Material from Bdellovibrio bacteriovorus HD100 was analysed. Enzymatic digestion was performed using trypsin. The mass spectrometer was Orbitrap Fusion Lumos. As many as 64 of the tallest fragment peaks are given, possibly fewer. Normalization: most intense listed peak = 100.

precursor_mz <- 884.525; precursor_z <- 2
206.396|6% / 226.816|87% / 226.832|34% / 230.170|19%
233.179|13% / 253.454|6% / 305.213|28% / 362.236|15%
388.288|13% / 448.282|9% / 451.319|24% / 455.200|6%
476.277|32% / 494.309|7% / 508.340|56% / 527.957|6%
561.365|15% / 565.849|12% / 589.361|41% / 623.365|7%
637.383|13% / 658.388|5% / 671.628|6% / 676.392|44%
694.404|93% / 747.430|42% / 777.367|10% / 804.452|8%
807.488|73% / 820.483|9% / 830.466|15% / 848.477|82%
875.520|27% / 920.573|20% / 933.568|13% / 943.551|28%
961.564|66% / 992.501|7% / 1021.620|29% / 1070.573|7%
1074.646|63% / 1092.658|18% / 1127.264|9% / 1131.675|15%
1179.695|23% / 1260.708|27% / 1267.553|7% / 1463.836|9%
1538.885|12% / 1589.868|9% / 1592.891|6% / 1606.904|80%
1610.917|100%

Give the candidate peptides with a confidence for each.
  [TMTpro]-GNLSATIIGEGK[TMTpro] (confidence 99%)

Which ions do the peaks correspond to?
whole tag (305.213) | b1 (362.236) | a2 (448.282) | y1 (451.319) | b2 (476.277) | y2 (508.340) | a3 (561.365) | b3 (589.361) | y3 (637.383) | b4-H2O (658.388) | b4 (676.392) | y4 (694.404) | b5 (747.430) | y5 (807.488) | a6 (820.483) | b6-H2O (830.466) | b6 (848.477) | precursor-H2O(2+) (875.520) | y6 (920.573) | a7 (933.568) | b7-H2O (943.551) | b7 (961.564) | y7 (1021.620) | b8 (1074.646) | y8 (1092.658) | b9 (1131.675) | y9 (1179.695) | b10 (1260.708)

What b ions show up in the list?
b1, b2, b3, b4, b5, b6, b7, b8, b9 and b10.

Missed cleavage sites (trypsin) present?
No site was missed.